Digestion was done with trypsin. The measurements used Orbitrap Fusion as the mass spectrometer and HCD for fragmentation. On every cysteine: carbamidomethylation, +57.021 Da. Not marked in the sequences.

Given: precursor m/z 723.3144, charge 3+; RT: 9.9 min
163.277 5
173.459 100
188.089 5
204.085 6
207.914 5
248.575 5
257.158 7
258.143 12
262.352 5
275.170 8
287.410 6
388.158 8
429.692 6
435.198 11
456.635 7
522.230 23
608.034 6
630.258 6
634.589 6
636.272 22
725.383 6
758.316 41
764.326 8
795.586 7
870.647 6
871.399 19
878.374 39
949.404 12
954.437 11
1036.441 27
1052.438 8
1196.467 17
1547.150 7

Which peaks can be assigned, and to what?
b7 at 758.316 | y7 at 878.374 | y9 at 1036.441 | y4 at 522.230 | y5 at 636.272 | b8 at 871.399 | y10 at 1196.467 | y8 at 949.404 | y2-NH3 at 258.143 | b9-H2O at 954.437 | y3 at 435.198 | y2 at 275.170 | y6 at 764.326 | b3 at 388.158 | y2-H2O at 257.158 | b6 at 630.258

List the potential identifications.
YSHQGGQITCSANQNSCQK
Conf.: 0.99
Next best: nothing close

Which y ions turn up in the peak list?
y2, y3, y4, y5, y6, y7, y8, y9 and y10.

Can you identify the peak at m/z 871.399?
The identity of the m/z 871.399 peak is b8: the first 8 residues (YSHQGGQI), charge 1+.

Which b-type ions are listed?
b3, b6, b7 and b8.